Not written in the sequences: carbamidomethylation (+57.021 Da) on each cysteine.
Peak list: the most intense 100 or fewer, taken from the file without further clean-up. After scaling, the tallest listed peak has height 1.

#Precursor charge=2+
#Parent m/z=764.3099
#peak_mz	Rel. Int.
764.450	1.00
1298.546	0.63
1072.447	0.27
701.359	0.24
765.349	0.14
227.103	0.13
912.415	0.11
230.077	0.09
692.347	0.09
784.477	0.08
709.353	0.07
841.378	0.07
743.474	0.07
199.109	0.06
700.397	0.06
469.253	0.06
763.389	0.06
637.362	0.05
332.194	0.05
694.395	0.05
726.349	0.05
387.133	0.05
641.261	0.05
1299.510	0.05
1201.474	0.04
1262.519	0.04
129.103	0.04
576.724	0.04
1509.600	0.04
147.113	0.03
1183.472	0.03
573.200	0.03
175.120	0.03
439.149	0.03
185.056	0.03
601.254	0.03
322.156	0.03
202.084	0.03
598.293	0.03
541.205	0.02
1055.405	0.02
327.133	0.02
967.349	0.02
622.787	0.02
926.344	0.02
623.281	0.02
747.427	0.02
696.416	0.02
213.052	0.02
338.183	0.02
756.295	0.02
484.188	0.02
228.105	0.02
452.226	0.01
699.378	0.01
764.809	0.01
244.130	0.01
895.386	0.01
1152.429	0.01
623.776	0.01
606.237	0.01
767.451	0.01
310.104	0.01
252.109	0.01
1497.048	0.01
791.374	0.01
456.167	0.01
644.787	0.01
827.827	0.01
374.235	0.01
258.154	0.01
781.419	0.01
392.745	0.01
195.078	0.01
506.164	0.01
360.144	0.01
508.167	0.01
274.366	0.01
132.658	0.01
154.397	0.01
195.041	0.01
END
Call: DNPECADQEHNAK
Certainty: 0.99
Monoisotopic mass: 1526.6056 Da
Error: -0.2 ppm
Backbone bonds with an ion: 10 of 12
Protein's organism: Enterobacter cloacae
Neutral mass: 1526.605 Da
Order not shown by the fragments: D1-N2, N11-A12
Peaks accounted for: 1298.546 -> y11 | 1072.447 -> y9 | 227.103 -> int(PE) | 912.415 -> y8 | 230.077 -> b2 | 841.378 -> y7 | 199.109 -> int(PE-28) | 469.253 -> y4 | 332.194 -> y3 | 726.349 -> y6 | 387.133 -> int(PEC) | 641.261 -> y11-17^2+ | 1201.474 -> y10 | 129.103 -> y1-18 | 147.113 -> y1 | 1183.472 -> y10-18 | 573.200 -> int(PECAD) | 439.149 -> b4-17 | 601.254 -> y10^2+ | 202.084 -> a2 | 598.293 -> y5 | 1055.405 -> y9-17 | 327.133 -> b3 | 213.052 -> b2-17 | 228.105 -> int(PE) M+1 | 452.226 -> y4-17 | 895.386 -> y8-17 | 310.104 -> b3-17 | 252.109 -> int(HN) | 456.167 -> b4

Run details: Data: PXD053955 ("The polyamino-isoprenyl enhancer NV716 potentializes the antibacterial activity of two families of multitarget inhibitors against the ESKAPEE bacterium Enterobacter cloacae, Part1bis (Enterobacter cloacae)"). Material from Enterobacter cloacae was analysed. Experimental condition: strain: ATCC 23355; material: cell lysate; extract: streptavidin enrichment of click-labelled proteins. Proteolysis was carried out with trypsin. Acquired on Q Exactive Plus. Charge deconvolution was applied to those fragments whose charge was readable.